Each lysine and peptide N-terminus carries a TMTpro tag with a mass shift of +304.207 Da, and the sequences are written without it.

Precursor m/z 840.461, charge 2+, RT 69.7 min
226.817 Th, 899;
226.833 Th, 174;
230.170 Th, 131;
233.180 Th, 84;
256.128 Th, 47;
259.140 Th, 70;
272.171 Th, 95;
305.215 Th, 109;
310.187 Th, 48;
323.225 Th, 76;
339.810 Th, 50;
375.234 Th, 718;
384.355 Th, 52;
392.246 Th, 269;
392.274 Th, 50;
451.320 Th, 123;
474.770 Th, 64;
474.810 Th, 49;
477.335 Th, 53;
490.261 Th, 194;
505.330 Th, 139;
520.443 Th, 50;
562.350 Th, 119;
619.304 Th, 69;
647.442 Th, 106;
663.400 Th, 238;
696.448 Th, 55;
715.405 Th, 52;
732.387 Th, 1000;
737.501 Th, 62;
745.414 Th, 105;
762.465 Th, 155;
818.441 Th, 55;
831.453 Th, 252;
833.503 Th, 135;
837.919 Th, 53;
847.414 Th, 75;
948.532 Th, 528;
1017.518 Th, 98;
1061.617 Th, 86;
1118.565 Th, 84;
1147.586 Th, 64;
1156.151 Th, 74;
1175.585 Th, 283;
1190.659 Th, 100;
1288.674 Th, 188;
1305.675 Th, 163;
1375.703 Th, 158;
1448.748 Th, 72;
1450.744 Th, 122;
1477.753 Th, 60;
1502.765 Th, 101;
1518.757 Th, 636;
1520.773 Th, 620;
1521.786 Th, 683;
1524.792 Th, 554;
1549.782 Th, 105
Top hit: SLGTVADIEDVTR 99%
Elemental formula: C65[13C]7H123N17[15N]2O26
Monoisotopic mass: 1678.9062 Da
Share of listed intensity explained: 47%
From protein: Fibronectin type-III domain-containing protein (Bd3028, Q6MIW7)
Residues: 840-852
Taxon: Bdellovibrio bacteriovorus
Assigned peaks: 375.23 (y3) | 490.26 (y4) | 619.30 (y5) | 732.39 (y6) | 847.41 (y7) | 1017.52 (y9) | 1118.57 (y10) | 1175.59 (y11) | 1288.67 (y12) | 392.25 (b1) | 505.33 (b2) | 562.35 (b3) | 663.40 (b4) | 762.47 (b5) | 833.50 (b6) | 948.53 (b7) | 1061.62 (b8) | 1190.66 (b9) | 1305.68 (b10) | 259.14 (y2-17) | 477.34 (a2) | 831.45 (precursor-18^2) | 305.22 (tag ion)

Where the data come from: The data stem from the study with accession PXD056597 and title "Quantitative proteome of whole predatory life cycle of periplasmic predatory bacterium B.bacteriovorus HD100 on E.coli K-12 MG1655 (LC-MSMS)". The sample comes from Bdellovibrio bacteriovorus HD100. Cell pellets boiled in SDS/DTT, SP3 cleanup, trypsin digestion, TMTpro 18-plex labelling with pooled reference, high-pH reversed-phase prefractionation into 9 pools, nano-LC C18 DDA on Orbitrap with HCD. Recorded for this sample: strain: HD100 and K-12 MG1655; material: cell pellet; genotype: wild type; medium: Ca/HEPES buffer. Digestion was done with trypsin. Which instrument? Orbitrap Fusion Lumos.